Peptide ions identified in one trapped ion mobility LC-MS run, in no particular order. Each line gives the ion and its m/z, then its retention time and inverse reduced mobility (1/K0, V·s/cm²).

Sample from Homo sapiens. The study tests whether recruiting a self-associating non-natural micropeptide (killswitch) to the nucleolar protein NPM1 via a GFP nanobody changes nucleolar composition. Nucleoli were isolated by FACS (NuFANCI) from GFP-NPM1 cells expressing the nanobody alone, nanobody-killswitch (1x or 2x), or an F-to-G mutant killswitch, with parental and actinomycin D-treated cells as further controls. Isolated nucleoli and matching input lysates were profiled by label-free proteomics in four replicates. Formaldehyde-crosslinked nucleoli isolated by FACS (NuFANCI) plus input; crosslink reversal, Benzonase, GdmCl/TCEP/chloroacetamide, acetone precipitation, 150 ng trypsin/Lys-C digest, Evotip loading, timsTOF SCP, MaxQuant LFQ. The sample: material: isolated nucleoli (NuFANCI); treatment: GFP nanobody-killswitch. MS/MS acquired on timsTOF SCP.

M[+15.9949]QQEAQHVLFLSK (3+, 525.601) RT 29.8 min; 1/K0 = 0.802
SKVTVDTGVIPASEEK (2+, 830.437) RT 24.8 min; 1/K0 = 1.067
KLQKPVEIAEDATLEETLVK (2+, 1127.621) RT 39.0 min; 1/K0 = 1.294
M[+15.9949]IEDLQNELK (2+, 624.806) RT 29.2 min; 1/K0 = 0.924
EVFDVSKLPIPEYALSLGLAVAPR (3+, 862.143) RT 62.9 min; 1/K0 = 1.091
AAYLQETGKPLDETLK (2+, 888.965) RT 30.7 min; 1/K0 = 1.127
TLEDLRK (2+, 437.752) RT 15.3 min; 1/K0 = 0.787
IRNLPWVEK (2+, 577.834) RT 30.2 min; 1/K0 = 0.888
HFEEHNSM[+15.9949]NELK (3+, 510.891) RT 11.8 min; 1/K0 = 0.791
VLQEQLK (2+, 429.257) RT 16.3 min; 1/K0 = 0.777
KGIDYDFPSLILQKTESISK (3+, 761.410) RT 49.1 min; 1/K0 = 0.912
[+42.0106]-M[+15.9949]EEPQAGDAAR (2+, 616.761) RT 13.8 min; 1/K0 = 0.879
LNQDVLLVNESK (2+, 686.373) RT 39.1 min; 1/K0 = 0.950
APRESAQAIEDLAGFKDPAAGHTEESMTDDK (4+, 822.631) RT 35.5 min; 1/K0 = 1.025